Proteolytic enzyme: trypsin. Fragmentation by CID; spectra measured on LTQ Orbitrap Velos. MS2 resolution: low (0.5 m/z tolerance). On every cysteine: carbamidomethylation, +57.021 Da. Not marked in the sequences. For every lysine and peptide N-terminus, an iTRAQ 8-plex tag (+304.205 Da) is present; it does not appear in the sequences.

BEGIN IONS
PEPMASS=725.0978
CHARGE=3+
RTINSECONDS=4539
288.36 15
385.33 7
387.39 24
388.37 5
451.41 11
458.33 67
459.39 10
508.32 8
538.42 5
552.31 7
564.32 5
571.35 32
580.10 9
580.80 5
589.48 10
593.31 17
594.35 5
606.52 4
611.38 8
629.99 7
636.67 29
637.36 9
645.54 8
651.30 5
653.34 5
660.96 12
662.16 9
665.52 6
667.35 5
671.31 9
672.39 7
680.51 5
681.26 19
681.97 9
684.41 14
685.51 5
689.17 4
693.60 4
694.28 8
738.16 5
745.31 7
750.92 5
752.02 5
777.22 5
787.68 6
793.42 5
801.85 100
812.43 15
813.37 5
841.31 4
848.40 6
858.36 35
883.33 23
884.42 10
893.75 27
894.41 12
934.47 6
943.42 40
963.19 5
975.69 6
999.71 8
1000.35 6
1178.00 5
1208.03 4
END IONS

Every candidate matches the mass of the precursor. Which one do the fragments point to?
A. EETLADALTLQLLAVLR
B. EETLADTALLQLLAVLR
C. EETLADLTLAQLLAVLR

Choice C, EETLADLTLAQLLAVLR. Looking at matched b and y ions, we get 9 for A, 9 for B and 11 for C.

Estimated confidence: 99%
Fragment ions:
b12++: 801.85
y4+: 458.33
b15++: 943.42
b13++: 858.36
y5+: 571.35
y3+: 387.39
y8+: 883.33
b10++: 681.26
y2+: 288.36
y7+: 812.43
y6+: 684.41
b14++: 894.41
y8+ isotope: 884.42
y4+ isotope: 459.39
b8++: 589.48
b5+: 848.40
y6+ isotope: 685.51
y3+ isotope: 388.37
y7+ isotope: 813.37